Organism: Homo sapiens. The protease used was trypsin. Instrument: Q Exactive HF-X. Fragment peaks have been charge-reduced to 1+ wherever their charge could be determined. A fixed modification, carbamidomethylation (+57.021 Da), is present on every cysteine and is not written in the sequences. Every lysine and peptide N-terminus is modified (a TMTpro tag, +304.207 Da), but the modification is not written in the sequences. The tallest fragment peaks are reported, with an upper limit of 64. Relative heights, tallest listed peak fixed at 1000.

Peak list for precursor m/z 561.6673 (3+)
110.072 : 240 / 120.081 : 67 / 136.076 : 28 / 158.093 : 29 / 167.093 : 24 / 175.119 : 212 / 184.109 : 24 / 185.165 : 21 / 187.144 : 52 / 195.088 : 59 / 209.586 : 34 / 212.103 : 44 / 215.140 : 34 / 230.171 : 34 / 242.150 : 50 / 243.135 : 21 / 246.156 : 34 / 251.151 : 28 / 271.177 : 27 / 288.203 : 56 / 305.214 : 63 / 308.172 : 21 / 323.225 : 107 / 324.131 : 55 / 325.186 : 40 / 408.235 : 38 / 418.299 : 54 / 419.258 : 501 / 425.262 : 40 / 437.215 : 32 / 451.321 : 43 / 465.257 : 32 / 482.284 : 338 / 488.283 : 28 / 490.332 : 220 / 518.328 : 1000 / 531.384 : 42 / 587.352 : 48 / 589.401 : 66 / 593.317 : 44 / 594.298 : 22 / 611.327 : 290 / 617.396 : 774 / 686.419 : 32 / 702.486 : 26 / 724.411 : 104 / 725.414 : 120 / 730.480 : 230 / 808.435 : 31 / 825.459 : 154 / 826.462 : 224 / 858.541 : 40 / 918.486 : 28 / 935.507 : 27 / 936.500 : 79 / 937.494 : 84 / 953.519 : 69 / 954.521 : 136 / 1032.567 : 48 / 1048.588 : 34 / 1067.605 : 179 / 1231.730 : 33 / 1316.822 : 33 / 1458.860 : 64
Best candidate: NVVLQTLEGHLR
Match confidence: very high
Competing matches: nothing close
Modified residues: only the fixed ones
Formula: C68[13C]7H128N20[15N]2O21
Calculated monoisotopic mass: 1681.9800 Da
Mass error: +0.0 ppm
Explained intensity: 76%
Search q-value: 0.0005
Species: Homo sapiens
Peak identities:
ion	m/z
y1	175.119
y2	288.203
y3	425.262
y4	482.284
y5	611.327
y6	724.411
y7	825.459
y8	953.519
b1	419.258
b2	518.328
b3	617.396
b4	730.480
b5	858.541
y1-NH3	158.093
y2-NH3	271.177
y3-NH3	408.235
y4-NH3	465.257
y5-H2O	593.317
y5-NH3	594.298
y7-NH3	808.435
y8-H2O	935.507
y8-NH3	936.500
y9-H2O	1048.588
a2	490.332
a3	589.401
a4	702.486
internal GH-CO	167.093
internal TL-CO	187.144
internal GH	195.088
internal TL	215.140
internal LQ	242.150
internal LE	243.135
internal HL	251.151
internal GHL	308.172
internal EGH	324.131
internal LEGH	437.215
H immonium	110.072
whole tag	305.214